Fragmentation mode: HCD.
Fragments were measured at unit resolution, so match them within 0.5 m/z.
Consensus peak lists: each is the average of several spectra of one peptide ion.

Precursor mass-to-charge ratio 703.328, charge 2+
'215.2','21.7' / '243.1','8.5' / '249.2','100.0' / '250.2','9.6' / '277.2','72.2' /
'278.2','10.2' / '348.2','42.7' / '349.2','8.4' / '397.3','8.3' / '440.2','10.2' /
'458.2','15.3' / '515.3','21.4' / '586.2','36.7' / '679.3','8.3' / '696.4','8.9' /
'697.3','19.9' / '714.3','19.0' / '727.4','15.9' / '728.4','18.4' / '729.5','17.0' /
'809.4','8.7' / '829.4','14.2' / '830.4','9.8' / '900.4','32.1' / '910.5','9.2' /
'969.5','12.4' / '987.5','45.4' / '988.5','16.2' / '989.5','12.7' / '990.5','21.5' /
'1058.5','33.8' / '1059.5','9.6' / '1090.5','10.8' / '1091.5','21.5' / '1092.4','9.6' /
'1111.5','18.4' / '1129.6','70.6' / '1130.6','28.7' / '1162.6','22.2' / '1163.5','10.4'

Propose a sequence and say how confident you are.
YLAASWQAGHTGSG
Conf.: 0.99
Not ruled out: none found

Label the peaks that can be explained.
  249.2 a2
  277.2 b2
  348.2 b3
  440.2 y5-H2O
  458.2 y5
  515.3 y6
  586.2 y7
  696.4 y8-H2O
  697.3 y8-NH3
  714.3 y8
  900.4 y9
  969.5 y10-H2O
  987.5 y10
  988.5 y10+i
  1058.5 y11
  1059.5 y11+i
  1129.6 y12
  1130.6 y12+i

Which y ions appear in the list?
y5, y6, y7, y8, y9, y10, y11 and y12.

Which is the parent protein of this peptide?
Rhomboid protease GlpG (glpG, P09391), residues 64 to 77.